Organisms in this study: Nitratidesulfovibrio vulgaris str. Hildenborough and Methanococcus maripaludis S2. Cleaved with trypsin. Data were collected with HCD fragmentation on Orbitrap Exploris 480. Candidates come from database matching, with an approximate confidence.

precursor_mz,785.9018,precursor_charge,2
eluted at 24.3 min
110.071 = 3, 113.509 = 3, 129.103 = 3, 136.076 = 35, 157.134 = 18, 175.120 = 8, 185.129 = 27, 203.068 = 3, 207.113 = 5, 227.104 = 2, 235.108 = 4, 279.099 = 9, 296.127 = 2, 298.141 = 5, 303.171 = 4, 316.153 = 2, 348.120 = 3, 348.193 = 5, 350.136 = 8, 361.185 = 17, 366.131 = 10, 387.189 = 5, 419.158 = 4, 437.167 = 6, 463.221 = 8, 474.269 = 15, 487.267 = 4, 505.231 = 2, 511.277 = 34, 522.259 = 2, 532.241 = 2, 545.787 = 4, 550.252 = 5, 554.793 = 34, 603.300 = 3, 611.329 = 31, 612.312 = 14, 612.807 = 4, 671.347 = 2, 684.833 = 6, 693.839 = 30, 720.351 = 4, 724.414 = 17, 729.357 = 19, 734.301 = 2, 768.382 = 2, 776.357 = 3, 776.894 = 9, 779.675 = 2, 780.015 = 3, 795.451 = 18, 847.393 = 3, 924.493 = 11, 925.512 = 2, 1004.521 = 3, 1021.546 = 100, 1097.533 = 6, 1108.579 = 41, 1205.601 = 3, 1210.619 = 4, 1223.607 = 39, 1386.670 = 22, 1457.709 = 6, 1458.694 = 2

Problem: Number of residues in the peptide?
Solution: Residues: 14.

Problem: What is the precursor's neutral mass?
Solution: (m/z − 1.00728) × 2 = 1569.789 Da.

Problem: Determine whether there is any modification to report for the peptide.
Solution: The answer is no.

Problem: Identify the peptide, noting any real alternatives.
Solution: IAYDSPEALHLGER
Estimated confidence: secure

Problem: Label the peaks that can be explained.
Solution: 175.120 -> y1 +R | 361.185 -> y3 +GE | 474.269 -> y4 +L | 611.329 -> y5 +H | 724.414 -> y6 +L | 795.451 -> y7 +A | 924.493 -> y8 +E | 1021.546 -> y9 +P | 511.277 -> y9^2+ | 1108.579 -> y10 +S | 554.793 -> y10^2+ | 1223.607 -> y11 +D | 612.312 -> y11^2+ | 1386.670 -> y12 +Y | 693.839 -> y12^2+ | 1457.709 -> y13 +A | 729.357 -> y13^2+ | 185.129 -> b2 +IA | 348.193 -> b3 +Y | 463.221 -> b4 +D | 550.252 -> b5 +S | 847.393 -> b8 +PEA | 1097.533 -> b10 +LH | 1210.619 -> b11 +L | 1004.521 -> y9-17 | 545.787 -> y10-18^2+ | 1205.601 -> y11-18 | 603.300 -> y11-18^2+ | 684.833 -> y12-18^2+ | 720.351 -> y13-18^2+ | 532.241 -> b5-18 | 157.134 -> a2 | 522.259 -> a5 | 776.894 -> precursor-18^2+ | 203.068 -> int DS | 207.113 -> int AY-28 | 227.104 -> int PE | 235.108 -> int AY | 279.099 -> int YD | 298.141 -> int PEA | 348.120 -> int YDS-18 | 350.136 -> int AYD | 366.131 -> int YDS | 437.167 -> int AYDS | 110.071 -> imm. H | 136.076 -> imm. Y

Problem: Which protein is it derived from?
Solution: Vitamin B12-dependent ribonucleotide reductase (DVU_3379, Q725P5, Nitratidesulfovibrio vulgaris), residues 402 to 415.